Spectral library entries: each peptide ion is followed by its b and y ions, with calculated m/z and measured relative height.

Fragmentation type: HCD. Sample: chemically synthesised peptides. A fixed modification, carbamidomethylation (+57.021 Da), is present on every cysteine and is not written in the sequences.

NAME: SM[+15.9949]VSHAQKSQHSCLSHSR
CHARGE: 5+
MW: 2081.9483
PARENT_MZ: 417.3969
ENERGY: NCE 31
#m/z|abundance|ion
175.119|533|y1
200.109|380|y3^2
235.075|334|b2
262.151|702|y2
380.182|324|y6^2
399.210|879|y3
423.698|301|y7^2
486.242|999|y4
492.227|355|y8^2
509.248|193|y13^3
554.934|225|y14^3
583.945|357|y15^3
599.326|363|y5
663.820|254|y11^2
759.357|332|y6
846.389|324|y7

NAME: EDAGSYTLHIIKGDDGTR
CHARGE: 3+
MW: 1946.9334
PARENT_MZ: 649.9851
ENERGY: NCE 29
#m/z|abundance|ion
175.119|78|y1
245.077|349|b2
333.188|248|y3
374.683|162|y7^2
431.225|81|y8^2
448.215|171|y4
487.767|95|y9^2
544.256|85|b10^2
556.296|441|y10^2
563.242|52|y5
612.838|310|y11^2
620.263|379|y6
663.362|597|y12^2
744.894|777|y13^2
748.358|285|y7
788.410|450|y14^2
816.921|999|y15^2
852.439|594|y16^2
861.442|358|y8
887.418|40|b17^2
909.953|130|y17^2
974.527|149|y9
1111.585|70|y10

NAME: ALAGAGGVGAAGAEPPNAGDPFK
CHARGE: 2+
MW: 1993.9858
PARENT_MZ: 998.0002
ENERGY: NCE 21
#m/z|abundance|ion
147.113|12|y1
256.166|7|b3
384.224|41|b5
391.234|118|y3
441.246|29|b6
498.267|50|b7
563.282|58|y5
597.336|272|b8
634.320|15|y6
654.357|60|b9
725.394|185|b10
777.881|47|y17^2
796.431|247|b11
806.392|73|y18^2
841.910|31|y19^2
845.415|28|y8
853.453|61|b12
870.421|130|y20^2
905.940|150|y21^2
924.490|146|b13
942.468|999|y9
1053.532|611|b14
1071.510|176|y10
1142.548|95|y11
1150.585|10|b15
1199.569|391|y12
1270.606|288|y13
1341.643|74|y14
1361.681|12|b17
1398.665|465|y15
1432.718|34|b18
1497.733|55|y16
1554.755|49|y17
1604.766|73|b20
1611.776|73|y18

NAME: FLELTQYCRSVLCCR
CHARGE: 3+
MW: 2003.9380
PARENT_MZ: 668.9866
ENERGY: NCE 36
#m/z|abundance|ion
175.119|124|y1
261.160|250|b2
335.150|18|y2
390.202|34|b3
475.737|19|y7^2
495.180|27|y3
555.752|33|y8^2
608.264|101|y4
637.284|31|y9^2
701.313|100|y10^2
707.333|32|y5
751.837|383|y11^2
794.365|96|y6
808.379|472|y12^2
872.900|999|y13^2
929.442|195|y14^2

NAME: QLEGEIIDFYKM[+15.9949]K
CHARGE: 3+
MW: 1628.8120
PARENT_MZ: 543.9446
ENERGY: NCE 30
#m/z|abundance|ion
147.113|384|y1
242.150|104|b2
293.157|35|y4^2
294.148|184|y2
366.691|260|y5^2
422.243|200|y3
424.205|338|y6^2
480.747|571|y7^2
537.289|475|y8^2
557.257|53|b5
585.307|296|y4
601.810|116|y9^2
630.321|864|y10^2
670.341|46|b6
694.842|482|y11^2
732.375|361|y5
751.384|129|y12^2
847.402|999|y6
960.486|426|y7
1073.570|49|y8

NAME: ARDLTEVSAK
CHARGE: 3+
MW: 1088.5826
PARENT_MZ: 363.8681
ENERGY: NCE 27
#m/z|abundance|ion
147.113|394|y1
172.090|36|b3^2
202.629|72|y4^2
218.150|275|y2
228.146|44|b2
279.156|185|b5^2
305.182|999|y3
317.674|14|y6^2
343.172|672|b3
343.677|18|b6^2
404.250|767|y4
456.257|824|b4
533.293|644|y5
557.304|338|b5
634.341|114|y6
686.347|581|b6
785.415|21|b7

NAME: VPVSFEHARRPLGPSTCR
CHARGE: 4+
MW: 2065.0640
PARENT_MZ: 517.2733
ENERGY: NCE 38
#m/z|abundance|ion
175.119|65|y1
197.128|100|b2
310.645|12|y5^2
335.150|7|y2
424.231|5|y11^3
434.222|13|b8^2
444.224|6|y8^2
469.918|131|y12^3
512.932|13|y13^3
522.274|22|y9^2
523.229|15|y4
561.955|65|y14^3
590.965|999|y15^3
620.282|35|y5
623.988|857|y16^3
635.844|8|y11^2
656.339|479|y17^3
677.304|49|y6
704.373|20|y12^2
790.388|10|y7
842.428|10|y14^2
867.436|6|b8
885.944|11|y15^2
887.440|81|y8
935.479|6|y16^2

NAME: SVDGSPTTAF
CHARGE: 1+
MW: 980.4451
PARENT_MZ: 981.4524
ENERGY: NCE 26
#m/z|abundance|ion
166.086|4|y1
187.108|7|b2
237.123|4|y2
302.135|9|b3
338.171|35|y3
359.156|9|b4
439.219|10|y4
446.188|63|b5
536.271|999|y5
543.241|20|b6
623.304|44|y6
644.289|55|b7
680.325|22|y7
745.336|66|b8
795.352|40|y8
816.373|132|b9
894.420|3|y9

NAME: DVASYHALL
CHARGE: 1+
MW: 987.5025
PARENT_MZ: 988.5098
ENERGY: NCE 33
#m/z|abundance|ion
215.103|170|b2
286.140|211|b3
373.172|244|b4
453.282|465|y4
536.235|73|b5
616.345|50|y5
673.294|914|b6
703.377|47|y6
744.331|999|b7
774.414|45|y7
857.415|358|b8
873.483|84|y8

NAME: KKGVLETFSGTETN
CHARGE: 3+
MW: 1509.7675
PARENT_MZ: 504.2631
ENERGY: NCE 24
#m/z|abundance|ion
129.102|34|b2^2
133.061|924|y1
234.108|350|y2
257.197|6|b2
263.689|14|b5^2
314.219|10|b3
328.211|28|b6^2
363.151|9|y3
378.734|44|b7^2
413.287|17|b4
452.269|74|b8^2
464.199|4|y4
495.785|48|b9^2
521.220|5|y5
524.295|47|b10^2
526.371|24|b5
574.819|183|b11^2
608.252|13|y6
639.340|804|b12^2
655.414|48|b6
689.864|999|b13^2
755.321|5|y7
756.461|31|b7
903.530|14|b8
990.562|7|b9
1047.583|7|b10
1148.631|6|b11

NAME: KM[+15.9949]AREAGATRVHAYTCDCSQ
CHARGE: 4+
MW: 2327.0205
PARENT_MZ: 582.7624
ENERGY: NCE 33
#m/z|abundance|ion
147.076|999|y1
234.108|494|y2
394.139|55|y3
416.211|21|b8^2
442.235|105|b12^3
465.914|181|b13^3
520.268|233|b14^3
544.785|40|b10^2
553.951|313|b15^3
594.319|69|b11^2
607.295|129|b16^3
645.637|992|b17^3
662.849|235|b12^2
698.367|349|b13^2
698.980|64|b18^3
779.899|344|b14^2
830.423|180|b15^2
831.414|70|b8
967.952|223|b17^2